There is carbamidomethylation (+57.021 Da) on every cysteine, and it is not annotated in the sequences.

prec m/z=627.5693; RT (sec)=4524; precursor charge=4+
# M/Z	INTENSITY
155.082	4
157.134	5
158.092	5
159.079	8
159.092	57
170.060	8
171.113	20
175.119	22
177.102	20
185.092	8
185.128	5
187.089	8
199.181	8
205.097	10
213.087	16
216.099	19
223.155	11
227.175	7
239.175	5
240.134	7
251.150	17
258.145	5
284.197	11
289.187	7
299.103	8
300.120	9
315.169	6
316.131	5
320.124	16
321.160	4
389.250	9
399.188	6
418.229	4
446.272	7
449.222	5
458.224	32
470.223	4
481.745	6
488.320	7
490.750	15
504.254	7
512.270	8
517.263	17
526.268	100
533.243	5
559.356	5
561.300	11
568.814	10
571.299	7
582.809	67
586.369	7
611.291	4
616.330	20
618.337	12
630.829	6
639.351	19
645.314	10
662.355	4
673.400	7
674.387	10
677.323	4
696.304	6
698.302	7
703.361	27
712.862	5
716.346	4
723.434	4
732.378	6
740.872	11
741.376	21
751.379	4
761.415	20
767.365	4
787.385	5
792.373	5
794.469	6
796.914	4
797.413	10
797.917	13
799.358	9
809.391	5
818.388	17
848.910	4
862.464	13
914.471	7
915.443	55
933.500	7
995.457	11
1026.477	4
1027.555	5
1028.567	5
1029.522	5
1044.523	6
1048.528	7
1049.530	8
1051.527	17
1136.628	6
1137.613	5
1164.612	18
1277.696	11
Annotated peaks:
289.187	y3 +AAK
418.229	y4 +E
616.330	y6 +PT
703.361	y7 +S
818.388	y8 +D
915.443	y9 +P
458.224	y9++
251.150	b2 +HL
751.379	b7
490.750	b9++ +QT
1051.527	b10 +A
526.268	b10++
1164.612	b11 +I
582.809	b11++
1277.696	b12 +I
639.351	b12++
796.914	b14++ +WE
449.222	y9-H2O++
1026.477	y10-H2O
481.745	b9-H2O++
517.263	b10-H2O++
223.155	a2
157.134	LA-CO internal
185.092	SP internal
185.128	LA internal
199.181	II-CO internal
213.087	PD internal
227.175	II internal
300.120	PDS internal
316.131	WE internal
399.188	PTEA internal
470.223	PTEAA internal
159.092	Imm-W
Call: HLATRGDQTAIIWEPDSPTEAAK
Confidence: 99%
Close rivals: none in contention
Modified residues: none | Calculated mass: 2506.2452 Da | Error: +1.1 ppm
Apparently also in the isolation window: VAILGYGSQGHAHALNLR, 3+, precursor 626.34. Ions: b2 171.113, y1 175.119, b3 284.197, y5 586.369, b7 674.387, b8 761.415

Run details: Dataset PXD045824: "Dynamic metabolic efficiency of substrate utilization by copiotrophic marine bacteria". The study's record names Alteromonas macleodii and Ruegeria pomeroyi DSS-3. Sample conditions: strain: DSS-3; material: cells; medium: glucose + acetate. Protease: trypsin. The instrument was Orbitrap Fusion.